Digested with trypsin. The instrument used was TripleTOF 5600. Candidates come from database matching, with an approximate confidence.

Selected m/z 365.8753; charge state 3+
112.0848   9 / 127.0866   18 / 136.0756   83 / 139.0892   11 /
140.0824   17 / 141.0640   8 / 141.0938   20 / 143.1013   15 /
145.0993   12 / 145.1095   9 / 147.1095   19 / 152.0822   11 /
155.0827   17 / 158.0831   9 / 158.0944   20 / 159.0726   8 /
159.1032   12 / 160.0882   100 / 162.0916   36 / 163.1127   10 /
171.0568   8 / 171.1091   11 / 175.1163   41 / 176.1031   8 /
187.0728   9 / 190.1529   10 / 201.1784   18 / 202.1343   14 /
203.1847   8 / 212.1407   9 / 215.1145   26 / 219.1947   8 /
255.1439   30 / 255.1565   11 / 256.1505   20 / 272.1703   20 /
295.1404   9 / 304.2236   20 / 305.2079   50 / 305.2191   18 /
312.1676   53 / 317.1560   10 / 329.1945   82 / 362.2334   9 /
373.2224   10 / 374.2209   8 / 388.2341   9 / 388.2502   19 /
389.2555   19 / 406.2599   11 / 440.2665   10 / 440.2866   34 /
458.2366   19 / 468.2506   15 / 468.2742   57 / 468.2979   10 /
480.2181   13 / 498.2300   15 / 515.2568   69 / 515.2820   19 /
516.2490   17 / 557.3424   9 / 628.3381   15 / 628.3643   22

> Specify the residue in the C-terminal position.
It is arginine (R).

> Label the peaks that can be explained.
136.0756	Y immonium
158.0944	y1-NH3
175.1163	y1
255.1439	y2-NH3
272.1703	y2
312.1676	y3-NH3
329.1945	y3
440.2866	a1
458.2366	y4
468.2742	b1
498.2300	y5-NH3
515.2568	y5
628.3381	y6

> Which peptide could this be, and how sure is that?
(+304.21)-YLGEGPR, 99%